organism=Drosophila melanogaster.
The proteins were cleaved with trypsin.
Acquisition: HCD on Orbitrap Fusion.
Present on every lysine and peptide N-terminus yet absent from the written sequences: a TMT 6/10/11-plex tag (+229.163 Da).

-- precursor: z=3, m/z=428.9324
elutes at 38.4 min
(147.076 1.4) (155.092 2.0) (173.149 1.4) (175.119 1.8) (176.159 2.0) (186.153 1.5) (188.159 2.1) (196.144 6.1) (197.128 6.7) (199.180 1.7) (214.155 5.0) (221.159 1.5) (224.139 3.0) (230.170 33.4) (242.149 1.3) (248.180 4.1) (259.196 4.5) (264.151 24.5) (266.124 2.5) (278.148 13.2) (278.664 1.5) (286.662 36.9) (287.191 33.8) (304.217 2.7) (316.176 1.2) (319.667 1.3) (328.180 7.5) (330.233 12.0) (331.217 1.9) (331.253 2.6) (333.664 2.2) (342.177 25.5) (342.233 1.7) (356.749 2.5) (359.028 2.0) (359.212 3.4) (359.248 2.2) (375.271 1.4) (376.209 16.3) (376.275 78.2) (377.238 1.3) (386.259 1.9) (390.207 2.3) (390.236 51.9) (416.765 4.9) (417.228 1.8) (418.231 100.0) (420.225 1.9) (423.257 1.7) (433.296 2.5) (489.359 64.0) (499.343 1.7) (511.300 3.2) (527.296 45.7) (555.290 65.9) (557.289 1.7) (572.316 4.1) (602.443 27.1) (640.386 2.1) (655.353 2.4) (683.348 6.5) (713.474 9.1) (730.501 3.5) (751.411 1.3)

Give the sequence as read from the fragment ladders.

Neutral mass 1283.775 Da (precursor m/z 428.9324, 3+).

y ions: C-terminus first, starting mass water plus a proton (19.018):
y1 376.275: +357.257 = K(+229.16)
y2 489.359: +113.084 = L/I
y3 602.443: +113.084 = L/I
y4 730.501: +128.058 = Q
The gap from the last y ion to the whole peptide (MH+) is 554.28, which corresponds to a stretch of undetermined residues

b series, reading in from the N-terminus, initial value a proton (1.007):
b1 287.191: +286.184 = G with the terminal +229.16
b2 418.231: +131.040 = M
b3 555.290: +137.059 = H
b4 683.348: +128.058 = Q
From the end of the b ladder to the whole peptide (MH+, less water): 583.42 = a stretch of undetermined residues

For the matched peptide, GMHQLIK, the calculated mass is 1283.779 Da. The masses do not tell L from I, so that choice is not read from the ladders.

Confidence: secure
Annotated peaks: 418.23 is b2+, 376.28 is y1+, 555.29 is b3+, 489.36 is y2+, 390.24 is a2+, 527.30 is a3+, 287.19 is b1+, 230.17 is cleaved tag, 602.44 is y3+, 342.18 is b4++, 278.15 is b3++, 713.47 is y4-NH3+, 683.35 is b4+, 214.16 is internal QL-CO, 259.20 is a1+, 730.50 is y4+, 266.12 is internal HQ, 655.35 is a4+, 390.21 is b5-NH3++, 359.25 is y1-NH3+, 333.66 is b4-NH3++, 423.26 is parent-NH3+++, 242.15 is internal QL